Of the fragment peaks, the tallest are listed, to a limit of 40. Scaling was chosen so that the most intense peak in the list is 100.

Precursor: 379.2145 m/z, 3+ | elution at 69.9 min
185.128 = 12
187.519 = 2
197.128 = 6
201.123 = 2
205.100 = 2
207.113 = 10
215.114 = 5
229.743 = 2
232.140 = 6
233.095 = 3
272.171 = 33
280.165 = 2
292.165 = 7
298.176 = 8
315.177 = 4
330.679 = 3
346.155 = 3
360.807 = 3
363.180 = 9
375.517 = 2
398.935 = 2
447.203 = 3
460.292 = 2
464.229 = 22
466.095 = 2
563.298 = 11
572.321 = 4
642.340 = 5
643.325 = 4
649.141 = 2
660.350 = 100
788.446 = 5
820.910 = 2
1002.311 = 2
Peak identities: y2 +GR at 232.140, y3 +M at 363.180, y4 +T at 464.229, y5 +V at 563.298, y6 +P at 660.350, y6++ at 330.679, y7 +K at 788.446, b2 +LA at 185.128, y2-NH3 at 215.114, y3-NH3 at 346.155, y4-NH3 at 447.203, y6-H2O at 642.340, y6-NH3 at 643.325, internal-PV at 197.128, internal-VT at 201.123, internal-TM-CO at 205.100, internal-TM at 233.095, internal-PVT-H2O at 280.165, internal-YK at 292.165, internal-PVT at 298.176
What it could be:
1. LAYKPVTMGR [0.99]
Mods: none
Molecular formula: C51H86N14O13S
Precursor mass error: -0.2 ppm
Bonds covered: 7 of 9
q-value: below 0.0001
Source protein: succinate dehydrogenase (CT2042, Q8KAV9)
Species: Chlorobaculum tepidum

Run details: This one is from Chlorobaculum tepidum TLS. Sample details: material: whole cell lysate; time: 40 hours post incubation. The digesting enzyme was trypsin. Fragmentation used: HCD.